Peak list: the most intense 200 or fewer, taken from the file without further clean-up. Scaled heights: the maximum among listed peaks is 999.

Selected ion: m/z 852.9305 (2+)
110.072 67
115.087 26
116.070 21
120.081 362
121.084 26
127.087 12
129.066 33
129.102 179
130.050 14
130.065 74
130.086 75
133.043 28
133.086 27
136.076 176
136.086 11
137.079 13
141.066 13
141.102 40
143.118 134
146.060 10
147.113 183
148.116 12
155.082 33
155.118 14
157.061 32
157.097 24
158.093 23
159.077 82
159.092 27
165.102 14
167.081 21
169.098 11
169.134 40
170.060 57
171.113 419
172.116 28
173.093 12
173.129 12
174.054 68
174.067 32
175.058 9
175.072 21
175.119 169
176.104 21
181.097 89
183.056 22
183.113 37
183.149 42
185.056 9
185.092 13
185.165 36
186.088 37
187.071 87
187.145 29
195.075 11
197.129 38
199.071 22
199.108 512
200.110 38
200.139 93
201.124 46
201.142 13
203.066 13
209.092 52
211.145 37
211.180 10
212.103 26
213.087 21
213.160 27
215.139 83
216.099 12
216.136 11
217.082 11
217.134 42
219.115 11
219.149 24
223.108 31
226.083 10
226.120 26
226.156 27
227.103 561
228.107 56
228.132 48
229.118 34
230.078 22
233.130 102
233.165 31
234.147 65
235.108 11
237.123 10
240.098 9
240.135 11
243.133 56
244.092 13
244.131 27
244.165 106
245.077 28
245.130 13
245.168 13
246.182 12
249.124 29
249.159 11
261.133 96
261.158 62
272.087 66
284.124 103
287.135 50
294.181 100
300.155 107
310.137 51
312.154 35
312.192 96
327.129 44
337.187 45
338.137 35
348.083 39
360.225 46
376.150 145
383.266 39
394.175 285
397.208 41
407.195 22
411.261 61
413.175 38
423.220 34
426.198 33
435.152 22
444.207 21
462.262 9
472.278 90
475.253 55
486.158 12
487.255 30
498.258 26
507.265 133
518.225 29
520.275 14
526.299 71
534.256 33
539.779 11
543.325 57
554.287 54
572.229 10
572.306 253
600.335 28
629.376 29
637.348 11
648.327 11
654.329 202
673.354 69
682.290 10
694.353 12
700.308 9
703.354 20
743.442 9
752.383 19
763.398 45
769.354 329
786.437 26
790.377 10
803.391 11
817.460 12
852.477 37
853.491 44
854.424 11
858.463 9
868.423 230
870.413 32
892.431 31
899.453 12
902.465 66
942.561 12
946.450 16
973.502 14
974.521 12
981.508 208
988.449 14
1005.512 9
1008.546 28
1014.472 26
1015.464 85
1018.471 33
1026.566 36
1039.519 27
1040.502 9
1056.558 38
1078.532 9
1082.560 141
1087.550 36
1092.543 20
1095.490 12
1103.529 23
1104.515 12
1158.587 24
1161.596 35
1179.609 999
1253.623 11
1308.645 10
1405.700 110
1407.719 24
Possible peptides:
1. IGEPEPTLVDFIC[+57.0215]SK | 99%
Elemental formula: C76H121N17O25S
Error: +1.4 ppm
Explained intensity: 58%
Measured neutral mass: 1703.846 Da
Annotated peaks:
- y1, 147.113
- y2, 234.147
- y3, 394.175
- y4, 507.265
- y5, 654.329
- y6, 769.354
- y7, 868.423
- y8, 981.508
- y9, 1082.560
- y10, 1179.609
- y11, 1308.645
- y12, 1405.700
- y12++, 703.354
- b2, 171.113
- b3, 300.155
- b4, 397.208
- y1-H2O, 129.102
- y1-NH3, 130.086
- y2-H2O, 216.136
- y7-NH3++, 426.198
- y10-H2O, 1161.596
- y12-H2O++, 694.353
- a2, 143.118
- internal-GE-CO, 159.077
- internal-PT-H2O, 181.097
- internal-LV-CO, 185.165
- internal-GE, 187.071
- internal-TL-CO, 187.145
- internal-TL-H2O, 197.129
- internal-PT, 199.108
- internal-EP-H2O, 209.092
- internal-LV, 213.160
- internal-TL, 215.139
- internal-EP, 227.103
- internal-FI-CO, 233.165
- internal-FI, 261.158
- internal-GEP, 284.124
- internal-PTL-H2O, 294.181
- internal-PTL, 312.192
- internal-PTLV, 411.261
- internal-LVDF, 475.253
- internal-PTLVDF, 673.354
- imm F, 120.081
- imm C(cam), 133.043
- imm F M+1, 121.084
- y1 M+1, 148.116
- b2 M+1, 172.116
- internal-PT M+1, 200.110
- internal-EP M+1, 228.107

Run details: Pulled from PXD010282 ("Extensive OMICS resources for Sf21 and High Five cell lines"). Organisms in this study: Spodoptera frugiperda and Trichoplusia ni. Recorded for this sample: strain: Sf21; material: cells; extract: tryptic peptides, high pH reversed-phase prefractionated; method: MaxQuant Andromeda peak list, HCD FTMS. The protease used was trypsin. Fragments with a clear isotope pattern were recalculated as singly charged ions.